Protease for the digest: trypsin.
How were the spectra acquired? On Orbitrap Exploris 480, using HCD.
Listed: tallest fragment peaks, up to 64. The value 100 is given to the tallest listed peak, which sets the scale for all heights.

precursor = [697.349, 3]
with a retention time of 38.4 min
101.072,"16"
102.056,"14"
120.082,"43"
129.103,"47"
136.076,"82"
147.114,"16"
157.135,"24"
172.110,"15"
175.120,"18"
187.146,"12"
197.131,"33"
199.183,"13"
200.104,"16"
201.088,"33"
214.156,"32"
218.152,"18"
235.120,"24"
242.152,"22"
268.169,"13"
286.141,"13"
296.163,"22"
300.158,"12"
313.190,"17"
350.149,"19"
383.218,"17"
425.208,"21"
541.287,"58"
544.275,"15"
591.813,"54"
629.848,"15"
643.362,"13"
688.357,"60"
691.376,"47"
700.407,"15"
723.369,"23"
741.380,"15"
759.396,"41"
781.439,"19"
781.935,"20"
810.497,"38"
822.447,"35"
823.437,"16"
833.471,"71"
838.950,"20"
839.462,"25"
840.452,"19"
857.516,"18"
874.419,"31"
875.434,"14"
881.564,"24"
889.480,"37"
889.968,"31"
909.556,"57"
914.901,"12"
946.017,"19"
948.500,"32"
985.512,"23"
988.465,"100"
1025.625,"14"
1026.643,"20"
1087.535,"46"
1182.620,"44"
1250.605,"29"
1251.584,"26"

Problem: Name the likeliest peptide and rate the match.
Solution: QLAELADVYVNDAFGTAHR
How sure: almost certain

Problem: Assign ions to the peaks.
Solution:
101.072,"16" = a1
102.056,"14" = E immonium
120.082,"43" = F immonium
129.103,"47" = ?
136.076,"82" = Y immonium
147.114,"16" = ?
157.135,"24" = ?
172.110,"15" = ?
175.120,"18" = y1
187.146,"12" = ?
197.131,"33" = ?
199.183,"13" = ?
200.104,"16" = ?
201.088,"33" = AE internal
214.156,"32" = a2
218.152,"18" = ?
235.120,"24" = ?
242.152,"22" = b2
268.169,"13" = ?
286.141,"13" = ADV internal
296.163,"22" = b3-NH3
300.158,"12" = LAD internal
313.190,"17" = b3
350.149,"19" = ?
383.218,"17" = y3
425.208,"21" = b4-NH3
541.287,"58" = y5
544.275,"15" = y10 2+
591.813,"54" = ?
629.848,"15" = ?
643.362,"13" = ?
688.357,"60" = y6
691.376,"47" = ?
700.407,"15" = ?
723.369,"23" = b7-H2O
741.380,"15" = b7
759.396,"41" = y7
781.439,"19" = ?
781.935,"20" = ?
810.497,"38" = ?
822.447,"35" = b8-H2O
823.437,"16" = ?
833.471,"71" = ?
838.950,"20" = ?
839.462,"25" = ?
840.452,"19" = b8
857.516,"18" = ?
874.419,"31" = y8
875.434,"14" = ?
881.564,"24" = ?
889.480,"37" = ?
889.968,"31" = ?
909.556,"57" = ?
914.901,"12" = ?
946.017,"19" = ?
948.500,"32" = ?
985.512,"23" = b9-H2O
988.465,"100" = y9
1025.625,"14" = ?
1026.643,"20" = ?
1087.535,"46" = y10
1182.620,"44" = ?
1250.605,"29" = y11
1251.584,"26" = ?
Another precursor seems to contribute: RGVDVLGIVPHDPIMFAVR [z=3] - y7 833.471, b9 909.556, y8 948.500, y10 1182.620